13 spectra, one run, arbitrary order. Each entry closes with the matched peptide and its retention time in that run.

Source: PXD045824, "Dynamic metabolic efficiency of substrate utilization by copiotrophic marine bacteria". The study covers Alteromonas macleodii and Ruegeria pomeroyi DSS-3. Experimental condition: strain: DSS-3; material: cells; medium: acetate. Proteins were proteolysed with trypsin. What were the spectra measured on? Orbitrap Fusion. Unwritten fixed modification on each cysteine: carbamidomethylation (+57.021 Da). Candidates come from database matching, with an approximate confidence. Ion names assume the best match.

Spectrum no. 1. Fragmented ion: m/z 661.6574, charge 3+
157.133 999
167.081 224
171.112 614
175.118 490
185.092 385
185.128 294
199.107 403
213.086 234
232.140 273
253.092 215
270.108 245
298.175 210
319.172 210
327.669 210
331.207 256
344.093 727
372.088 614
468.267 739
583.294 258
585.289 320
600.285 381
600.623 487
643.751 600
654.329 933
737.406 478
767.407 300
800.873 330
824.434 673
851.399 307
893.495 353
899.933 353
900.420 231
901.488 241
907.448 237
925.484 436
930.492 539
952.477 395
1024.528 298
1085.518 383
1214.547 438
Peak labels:
a2+: 157.133
int GI: 171.112
y1+: 175.118
b2+: 185.128
int PT: 199.107
y2+: 232.140
int DH: 253.092
y6++: 327.669
y3+: 331.207
y4+: 468.267
y5+: 583.294
int PTGTEV: 585.289
y17+++: 600.285
y17+++ isotope: 600.623
y6+: 654.329
y7+: 767.407
y15++: 800.873
y8+: 824.434
y16++: 851.399
y17++: 899.933
y9+: 925.484
y10+: 1085.518
y11+: 1214.547
Interpretation: AIPTGTEVECTGIADHVGR
ID confidence: confident
Recorded at 73.7 min

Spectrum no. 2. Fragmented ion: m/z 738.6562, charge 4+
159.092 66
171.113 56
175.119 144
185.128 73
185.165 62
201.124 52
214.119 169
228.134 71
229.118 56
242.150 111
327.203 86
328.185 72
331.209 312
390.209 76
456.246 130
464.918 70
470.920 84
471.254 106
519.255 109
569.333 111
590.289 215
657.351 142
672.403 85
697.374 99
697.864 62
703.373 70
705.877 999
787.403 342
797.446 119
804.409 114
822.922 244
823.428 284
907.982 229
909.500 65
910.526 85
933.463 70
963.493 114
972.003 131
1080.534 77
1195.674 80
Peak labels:
int GL: 171.113
y1+: 175.119
int AL: 185.128
int VT: 201.124
b3+: 214.119
int VQ: 228.134
int LD: 229.118
int GLA: 242.150
b4+: 327.203
int DLV: 328.185
y3+: 331.209
b5+: 456.246
y14+++: 470.920
y14+++ isotope: 471.254
b6+: 569.333
y13++: 657.351
y14++: 705.877
y15++: 787.403
b8+: 797.446
y16++: 822.922
y16++ isotope: 823.428
y18++: 907.982
b9+: 910.526
y19-NH3++: 963.493
y19++: 972.003
Interpretation: AAALELLDLVQGLAYPGTGAQVTRPDGVR
ID confidence: confident
Recorded at 140.4 min

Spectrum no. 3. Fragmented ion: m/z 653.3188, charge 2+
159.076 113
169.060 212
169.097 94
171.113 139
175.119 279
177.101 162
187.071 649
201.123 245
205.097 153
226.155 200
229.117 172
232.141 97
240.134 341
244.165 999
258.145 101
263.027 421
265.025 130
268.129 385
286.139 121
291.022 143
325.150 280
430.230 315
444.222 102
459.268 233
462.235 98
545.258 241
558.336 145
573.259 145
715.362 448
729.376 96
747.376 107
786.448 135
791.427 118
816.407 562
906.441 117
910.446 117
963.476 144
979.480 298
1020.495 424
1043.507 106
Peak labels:
a2+: 159.076
b2-H2O+: 169.060
int GI: 171.113
int GF-CO: 177.101
b2+: 187.071
int ID-CO: 201.123
int GF: 205.097
y2-H2O+: 226.155
int ID: 229.117
y2+: 244.165
a3+: 258.145
b3-H2O+: 268.129
b3+: 286.139
b4-H2O+: 325.150
y4+: 430.230
y5+: 545.258
y7+: 715.362
y8+: 816.407
y9+: 963.476
y10+: 1020.495
Interpretation: EGVGFTGIDGEPK
ID confidence: confident
Recorded at 76.6 min

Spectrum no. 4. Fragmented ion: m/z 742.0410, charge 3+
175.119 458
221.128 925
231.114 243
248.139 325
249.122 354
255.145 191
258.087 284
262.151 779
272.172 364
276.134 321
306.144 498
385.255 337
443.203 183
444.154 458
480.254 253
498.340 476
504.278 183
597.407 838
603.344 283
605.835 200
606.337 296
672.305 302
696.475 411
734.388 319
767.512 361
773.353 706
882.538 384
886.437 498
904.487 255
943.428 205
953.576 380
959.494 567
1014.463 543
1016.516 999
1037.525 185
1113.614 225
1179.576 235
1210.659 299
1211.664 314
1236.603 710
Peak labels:
y1+: 175.119
y2-NH3+: 255.145
y2+: 272.172
y3+: 385.255
b4+: 443.203
int DAPC: 444.154
y4+: 498.340
y5+: 597.407
y11++: 605.835
y11++ isotope: 606.337
y6+: 696.475
y7+: 767.512
y8+: 882.538
b9+: 943.428
y9+: 953.576
b10+: 1014.463
y10+: 1113.614
y11+: 1210.659
y11+ isotope: 1211.664
Interpretation: GFHTVAQSDAPCADAVVILPR
ID confidence: confident
Probable second peptide in the scan: TFGYGPQMVEISR, charge 2, m/z 742.86; its peaks: b2+ 249.122, y2+ 262.151, b3+ 306.144, y4+ 504.278, y5+ 603.344, y6+ 734.388, y8+ 959.494, y9+ 1016.516, y10+ 1179.576, y11+ 1236.603
Recorded at 92.2 min

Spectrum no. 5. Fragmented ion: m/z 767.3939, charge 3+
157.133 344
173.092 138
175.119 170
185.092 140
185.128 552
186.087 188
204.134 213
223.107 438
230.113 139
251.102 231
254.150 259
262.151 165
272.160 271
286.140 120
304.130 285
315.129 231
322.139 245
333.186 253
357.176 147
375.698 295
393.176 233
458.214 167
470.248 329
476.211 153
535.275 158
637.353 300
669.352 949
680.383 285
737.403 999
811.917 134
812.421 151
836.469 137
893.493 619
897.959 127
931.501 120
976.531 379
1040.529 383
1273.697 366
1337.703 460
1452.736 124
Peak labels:
a2+: 157.133
int AT: 173.092
y1+: 175.119
int PS: 185.092
b2+: 185.128
int SY-CO: 223.107
int TAG: 230.113
int SY: 251.102
b3-H2O+: 254.150
y2+: 262.151
b3+: 272.160
int GLD: 286.140
int M[+15.9949]GV: 304.130
int ASY: 322.139
y3+: 333.186
int AGLD: 357.176
int ASYA: 393.176
y4+: 470.248
y13-CH4SO++: 637.353
y13++: 669.352
y6+: 680.383
y7+: 737.403
y16++: 811.917
y16++ isotope: 812.421
y8+: 836.469
y9+: 893.493
y18++: 897.959
y10-CH4SO+: 976.531
y10+: 1040.529
y13-CH4SO+: 1273.697
y13+: 1337.703
y14+: 1452.736
Interpretation: IASYATAGLDPSIM[+15.9949]GVGPIHASR
ID confidence: confident
Recorded at 92.1 min

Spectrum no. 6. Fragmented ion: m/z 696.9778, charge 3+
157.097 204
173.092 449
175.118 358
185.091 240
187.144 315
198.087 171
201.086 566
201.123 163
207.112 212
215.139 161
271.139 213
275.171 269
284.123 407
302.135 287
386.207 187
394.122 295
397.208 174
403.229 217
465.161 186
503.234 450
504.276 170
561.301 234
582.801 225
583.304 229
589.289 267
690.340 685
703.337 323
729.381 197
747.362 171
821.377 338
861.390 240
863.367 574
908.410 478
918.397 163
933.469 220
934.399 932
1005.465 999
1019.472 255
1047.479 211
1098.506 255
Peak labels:
a2+: 173.092
b2+: 201.086
y2-NH3+: 201.123
y3+: 275.171
b3-H2O+: 284.123
b3+: 302.135
y4-NH3+: 386.207
int YDD: 394.122
b4-H2O+: 397.208
y4+: 403.229
int AYDD: 465.161
y6+: 589.289
y7+: 703.337
y8+: 863.367
y9+: 934.399
y10+: 1047.479
Interpretation: AETIAYDDYIACNGEQGAK
ID confidence: confident
Probable second peptide in the scan: AASRPVNDSAEVAQVGTISANGESEIGR, charge 4, m/z 697.10; its peaks: y1+ 175.118, y5+ 561.301, y6+ 690.340, y7+ 747.362, y10+ 1019.472
Recorded at 79.8 min

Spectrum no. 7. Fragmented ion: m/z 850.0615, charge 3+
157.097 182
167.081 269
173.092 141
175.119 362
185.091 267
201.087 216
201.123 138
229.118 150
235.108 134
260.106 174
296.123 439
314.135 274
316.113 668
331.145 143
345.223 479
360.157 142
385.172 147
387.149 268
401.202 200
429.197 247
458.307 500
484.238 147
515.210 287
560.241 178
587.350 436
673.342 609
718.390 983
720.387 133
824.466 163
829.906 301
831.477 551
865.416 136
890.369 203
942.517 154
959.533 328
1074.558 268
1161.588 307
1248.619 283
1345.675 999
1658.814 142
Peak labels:
int PS-CO: 157.097
int PS-H2O: 167.081
a2+: 173.092
y1+: 175.119
int PS: 185.091
b2+: 201.087
int DL-CO: 201.123
int DL: 229.118
int MQ: 260.106
int PSE-H2O: 296.123
int PSE: 314.135
b3+: 316.113
int MQA: 331.145
y3+: 345.223
int DLM: 360.157
int APSE: 385.172
int PSSD: 387.149
a4+: 401.202
b4+: 429.197
y4+: 458.307
int PSSDQ: 515.210
b5+: 560.241
y5+: 587.350
y12++: 673.342
y6+: 718.390
y15++: 829.906
y7+: 831.477
y16++: 865.416
b8+: 890.369
y8+: 959.533
y9+: 1074.558
y10+: 1161.588
y11+: 1248.619
y12+: 1345.675
y15+: 1658.814
Interpretation: AEDLMMQAPSEPSSDQLMELGLR
ID confidence: confident
Recorded at 117.8 min

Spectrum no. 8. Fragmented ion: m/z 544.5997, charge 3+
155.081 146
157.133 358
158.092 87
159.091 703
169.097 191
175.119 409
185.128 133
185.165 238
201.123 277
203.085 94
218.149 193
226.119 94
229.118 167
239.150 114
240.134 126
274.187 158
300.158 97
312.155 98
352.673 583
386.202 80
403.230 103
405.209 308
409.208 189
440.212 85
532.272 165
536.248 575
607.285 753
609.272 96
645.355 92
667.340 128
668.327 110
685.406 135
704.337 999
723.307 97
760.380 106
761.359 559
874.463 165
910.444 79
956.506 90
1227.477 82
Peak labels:
int GP: 155.081
int AL-CO: 157.133
y1-NH3+: 158.092
imm. W: 159.091
int PA: 169.097
y1+: 175.119
int AL: 185.128
int LD-CO: 201.123
int AM: 203.085
int GPA: 226.119
int LD: 229.118
b2-H2O+: 239.150
b2-NH3+: 240.134
y6++: 352.673
b3+: 386.202
y3+: 405.209
b4-NH3+: 440.212
y4+: 536.248
y5+: 607.285
b6-H2O+: 667.340
b6-NH3+: 668.327
y6+: 704.337
y7+: 761.359
b8-H2O+: 910.444
Interpretation: QKEALDWGPAMTER
ID confidence: confident
Probable second peptide in the scan: VLKGEAPNTERPGAHLPPVDLEEVR, charge 5, m/z 545.49; its peaks: y2+ 274.187, y3+ 403.230, y4+ 532.272, y5+ 645.355, y6+ 760.380, y8+ 956.506
Recorded at 80.1 min

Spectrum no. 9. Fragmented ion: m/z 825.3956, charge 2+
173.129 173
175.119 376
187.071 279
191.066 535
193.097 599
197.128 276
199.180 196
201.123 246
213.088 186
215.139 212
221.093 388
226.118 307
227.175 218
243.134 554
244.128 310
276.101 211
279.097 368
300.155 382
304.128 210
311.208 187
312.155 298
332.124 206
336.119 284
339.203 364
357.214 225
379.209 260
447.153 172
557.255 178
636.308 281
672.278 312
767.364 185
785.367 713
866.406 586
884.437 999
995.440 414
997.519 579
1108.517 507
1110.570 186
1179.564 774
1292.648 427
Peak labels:
y2+: 191.066
b2+: 213.088
int IEG: 300.155
b3+: 312.155
y3-H2O+: 336.119
b6+: 557.255
b7+: 672.278
b8+: 785.367
b9+: 884.437
b10+: 997.519
Interpretation: DPVSTGDLVIIEGYDG
ID confidence: confident
Probable second peptide in the scan: GVSLIALETEGAEGFR, charge 2, m/z 824.93; its peaks: y1+ 175.119, b3+ 244.128, b4+ 357.214, y3+ 379.209, y6+ 636.308, y9+ 995.440, y11+ 1179.564, y12+ 1292.648
Recorded at 114.6 min

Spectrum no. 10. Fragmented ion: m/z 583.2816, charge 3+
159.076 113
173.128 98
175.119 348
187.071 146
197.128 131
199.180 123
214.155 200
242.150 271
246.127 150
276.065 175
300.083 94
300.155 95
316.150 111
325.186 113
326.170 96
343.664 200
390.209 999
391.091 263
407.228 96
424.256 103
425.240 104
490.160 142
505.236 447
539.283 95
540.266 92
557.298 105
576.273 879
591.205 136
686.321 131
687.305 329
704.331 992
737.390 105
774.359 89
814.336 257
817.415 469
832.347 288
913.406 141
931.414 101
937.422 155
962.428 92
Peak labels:
int GT: 159.076
y1+: 175.119
int AD: 187.071
a2+: 214.155
b2+: 242.150
int DC: 276.065
int TVD: 316.150
b3-H2O+: 325.186
b3-NH3+: 326.170
y7-H2O++: 343.664
y4+: 390.209
int DCD: 391.091
b4-H2O+: 424.256
b4-NH3+: 425.240
int VDCD: 490.160
y5+: 505.236
b5-H2O+: 539.283
b5-NH3+: 540.266
b5+: 557.298
y6+: 576.273
y7-H2O+: 686.321
y7-NH3+: 687.305
y7+: 704.331
b7-H2O+: 814.336
y8+: 817.415
b7+: 832.347
b8-H2O+: 913.406
b8+: 931.414
Interpretation: QITVDCDVIQADGGTR
ID confidence: confident
Recorded at 76.3 min

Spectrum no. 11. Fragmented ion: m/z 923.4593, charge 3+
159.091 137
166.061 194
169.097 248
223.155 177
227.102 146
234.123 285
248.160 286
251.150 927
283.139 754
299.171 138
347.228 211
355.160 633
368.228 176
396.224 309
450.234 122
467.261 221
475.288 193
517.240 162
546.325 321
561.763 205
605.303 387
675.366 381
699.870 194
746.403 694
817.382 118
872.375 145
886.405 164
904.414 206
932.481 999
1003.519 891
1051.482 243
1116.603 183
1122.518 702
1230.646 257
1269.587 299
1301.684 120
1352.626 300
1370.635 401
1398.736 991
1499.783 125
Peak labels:
imm. W: 159.091
int PA: 169.097
a2+: 223.155
int PE: 227.102
y2+: 248.160
b2+: 251.150
int PAN: 283.139
int ANL: 299.171
y3+: 347.228
int PEQ: 355.160
int PANL: 396.224
int PANLA: 467.261
y4+: 475.288
b9-H2O++: 517.240
y5+: 546.325
b10++: 561.763
b5+: 605.303
y6+: 675.366
y13++: 699.870
y7+: 746.403
b7+: 817.382
b8-H2O+: 886.405
b8+: 904.414
y8+: 932.481
y9+: 1003.519
b9+: 1051.482
y10+: 1116.603
b10+: 1122.518
y11+: 1230.646
b11+: 1269.587
y12+: 1301.684
b12-H2O+: 1352.626
b12+: 1370.635
y13+: 1398.736
y14+: 1499.783
Interpretation: LHPEQPDSFAFTPANLAWAEAQVTK
ID confidence: confident
Recorded at 124.1 min

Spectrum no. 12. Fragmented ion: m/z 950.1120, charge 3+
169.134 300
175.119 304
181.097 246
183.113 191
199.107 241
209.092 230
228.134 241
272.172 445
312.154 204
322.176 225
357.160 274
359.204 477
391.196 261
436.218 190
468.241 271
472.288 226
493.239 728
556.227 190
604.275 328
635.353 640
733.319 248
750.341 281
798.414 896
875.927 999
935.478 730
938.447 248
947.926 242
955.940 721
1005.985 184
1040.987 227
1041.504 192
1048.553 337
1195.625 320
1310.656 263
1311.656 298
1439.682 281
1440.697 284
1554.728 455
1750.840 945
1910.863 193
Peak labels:
y1+: 175.119
a2+: 199.107
b2-H2O+: 209.092
y4-NH3++: 228.134
y2+: 272.172
int PVD: 312.154
b3-H2O+: 322.176
int VCP: 357.160
y3+: 359.204
y6-NH3++: 391.196
b4-H2O+: 436.218
y7++: 468.241
y4+: 472.288
b5-H2O+: 493.239
int PVDED: 556.227
y5+: 635.353
b7-H2O+: 750.341
y6+: 798.414
y14++: 875.927
y7+: 935.478
b9+: 938.447
y15++: 955.940
y17++: 1040.987
y8+: 1048.553
y9+: 1195.625
y10+: 1310.656
y10+ isotope: 1311.656
y11+: 1439.682
y11+ isotope: 1440.697
y12+: 1554.728
y14+: 1750.840
y15+: 1910.863
Interpretation: EPLNGQEAVCPVDEDFLHYYLSPR
ID confidence: confident
Recorded at 120.4 min

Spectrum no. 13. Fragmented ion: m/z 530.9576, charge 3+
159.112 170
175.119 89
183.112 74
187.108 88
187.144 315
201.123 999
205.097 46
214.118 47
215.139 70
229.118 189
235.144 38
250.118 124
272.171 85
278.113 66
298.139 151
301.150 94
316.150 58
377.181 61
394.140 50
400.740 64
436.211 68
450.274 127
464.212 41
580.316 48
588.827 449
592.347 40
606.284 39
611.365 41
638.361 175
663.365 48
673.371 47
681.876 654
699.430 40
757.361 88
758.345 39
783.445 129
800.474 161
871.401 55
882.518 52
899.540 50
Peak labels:
int SV-CO: 159.112
y1+: 175.119
int SV: 187.108
a2+: 201.123
int VN: 214.118
b2+: 229.118
int NY-CO: 250.118
y2+: 272.171
int NY: 278.113
b3-H2O+: 298.139
int SVN: 301.150
b3+: 316.150
int VNY: 377.181
y7++: 400.740
y8++: 450.274
int SVNY: 464.212
y10-NH3++: 580.316
y10++: 588.827
y5-NH3+: 611.365
y11++: 638.361
y12++: 681.876
y6+: 699.430
y7-NH3+: 783.445
y7+: 800.474
y8-NH3+: 882.518
y8+: 899.540
Interpretation: DLSVNYVTASLRPR
ID confidence: confident
Recorded at 96.1 min